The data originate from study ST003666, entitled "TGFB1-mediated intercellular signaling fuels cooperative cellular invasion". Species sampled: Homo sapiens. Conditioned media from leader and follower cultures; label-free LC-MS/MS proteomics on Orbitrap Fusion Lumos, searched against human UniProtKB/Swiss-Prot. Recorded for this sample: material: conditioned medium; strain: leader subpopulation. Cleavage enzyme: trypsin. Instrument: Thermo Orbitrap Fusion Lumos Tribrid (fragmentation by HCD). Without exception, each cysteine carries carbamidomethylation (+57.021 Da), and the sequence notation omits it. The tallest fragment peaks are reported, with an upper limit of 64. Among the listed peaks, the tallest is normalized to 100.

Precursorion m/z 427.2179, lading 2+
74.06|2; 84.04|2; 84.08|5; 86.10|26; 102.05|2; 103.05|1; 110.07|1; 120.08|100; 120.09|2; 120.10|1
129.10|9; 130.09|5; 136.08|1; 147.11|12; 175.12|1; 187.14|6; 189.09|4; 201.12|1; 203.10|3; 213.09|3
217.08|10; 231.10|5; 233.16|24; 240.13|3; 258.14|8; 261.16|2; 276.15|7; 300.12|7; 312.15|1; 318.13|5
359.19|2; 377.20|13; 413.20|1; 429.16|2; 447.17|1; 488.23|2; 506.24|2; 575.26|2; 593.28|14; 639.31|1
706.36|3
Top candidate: FLSETEK, probability 0.99
Mods: none
Monoisotopic mass: 852.4229 Da
Precursor error: -1.9 ppm
Intensity explained: 92%
Cleavages seen: 6 of 6
Precursor neutral mass: 852.421 Da
Peaks accounted for:
147.11 → y1
276.15 → y2
377.20 → y3
506.24 → y4
593.28 → y5
706.36 → y6
261.16 → b2
129.10 → y1-18
130.09 → y1-17
258.14 → y2-18
359.19 → y3-18
488.23 → y4-18
575.26 → y5-18
233.16 → a2
189.09 → internal-SE-28
201.12 → internal-LS
203.10 → internal-ET-28
213.09 → internal-ET-18
217.08 → internal-SE
231.10 → internal-ET
300.12 → internal-SET-18
318.13 → internal-SET
447.17 → internal-SETE
74.06 → Imm-T
84.04 → Imm-E-18
84.08 → Imm-K-17
86.10 → Imm-L/I
102.05 → Imm-E
120.08 → Imm-F